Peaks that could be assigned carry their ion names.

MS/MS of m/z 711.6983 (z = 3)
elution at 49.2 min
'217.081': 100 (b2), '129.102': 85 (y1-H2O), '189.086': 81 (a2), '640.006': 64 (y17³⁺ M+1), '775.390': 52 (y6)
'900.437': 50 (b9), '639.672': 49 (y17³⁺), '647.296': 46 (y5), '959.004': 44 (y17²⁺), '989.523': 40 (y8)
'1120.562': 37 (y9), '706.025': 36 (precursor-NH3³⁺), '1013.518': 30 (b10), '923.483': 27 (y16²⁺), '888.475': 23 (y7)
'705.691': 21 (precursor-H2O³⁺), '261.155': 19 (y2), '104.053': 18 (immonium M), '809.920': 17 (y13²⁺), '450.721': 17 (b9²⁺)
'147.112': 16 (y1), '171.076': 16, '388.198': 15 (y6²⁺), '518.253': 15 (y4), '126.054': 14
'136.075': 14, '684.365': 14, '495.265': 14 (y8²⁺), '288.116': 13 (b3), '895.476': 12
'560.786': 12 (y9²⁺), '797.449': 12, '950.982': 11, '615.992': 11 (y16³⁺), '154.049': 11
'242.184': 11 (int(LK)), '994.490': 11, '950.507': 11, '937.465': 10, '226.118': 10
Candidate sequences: {"SEAGGLKQEIMTLKEEQNK": "99%"}
Molecular formula: C89H153N25O33S; Bonds covered: 12 of 18; Organism: Homo sapiens; Observed mass: 2132.073 Da; Residues the ladder does not order: S1-E2, G4-L6, K7-E9, E16-Q17

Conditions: The sample was prepared from Homo sapiens. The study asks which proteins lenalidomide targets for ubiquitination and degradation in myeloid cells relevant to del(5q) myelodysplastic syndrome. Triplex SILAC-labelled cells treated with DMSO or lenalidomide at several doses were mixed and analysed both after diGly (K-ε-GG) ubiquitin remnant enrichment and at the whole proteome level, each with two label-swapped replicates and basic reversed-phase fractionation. Recorded for this sample: extract: whole proteome; method: triplex SILAC (light/medium/heavy), basic reversed-phase fractionation, Q Exactive; silac mix: light lenalidomide 1 uM, medium lenalidomide 10 uM, heavy DMSO; fraction: 19. The peptides result from digestion with trypsin. Fragmentation | HCD.